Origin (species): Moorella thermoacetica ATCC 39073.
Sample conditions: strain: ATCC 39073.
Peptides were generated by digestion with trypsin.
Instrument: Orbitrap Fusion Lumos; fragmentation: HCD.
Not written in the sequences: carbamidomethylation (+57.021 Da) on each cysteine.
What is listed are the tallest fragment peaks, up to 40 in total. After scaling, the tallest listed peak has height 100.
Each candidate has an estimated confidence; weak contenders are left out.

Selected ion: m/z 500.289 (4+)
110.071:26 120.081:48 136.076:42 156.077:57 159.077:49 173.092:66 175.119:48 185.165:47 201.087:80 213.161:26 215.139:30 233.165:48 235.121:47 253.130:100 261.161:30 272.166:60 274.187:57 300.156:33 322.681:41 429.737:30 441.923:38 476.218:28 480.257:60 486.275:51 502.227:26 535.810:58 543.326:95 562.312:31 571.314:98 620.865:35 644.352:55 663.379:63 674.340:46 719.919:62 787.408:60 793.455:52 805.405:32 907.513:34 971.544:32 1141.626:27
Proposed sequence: AEVIFIALPHGHAVPVATR 0.99
Theoretical neutral mass: 1997.1211 Da
Intensity explained: 52%
Bonds covered: 9 of 18
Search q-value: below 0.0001
Neutral mass: 1997.127 Da
Order not shown by the fragments: A1-E2, A7-L8, P9-H10, G11-V14, P15-T18
Peak identities:
110.071 → imm H
120.081 → imm F
173.092 → a2
175.119 → y1
185.165 → internal VI-CO
201.087 → b2
213.161 → internal VI
233.165 → internal IF-CO
235.121 → internal PH
261.161 → internal IF
272.166 → y5^2
300.156 → b3
543.326 → y5
562.312 → y11-H2O^2
571.314 → y11^2
663.379 → y13^2
719.919 → y14^2
793.455 → y15^2
907.513 → y9
1141.626 → y11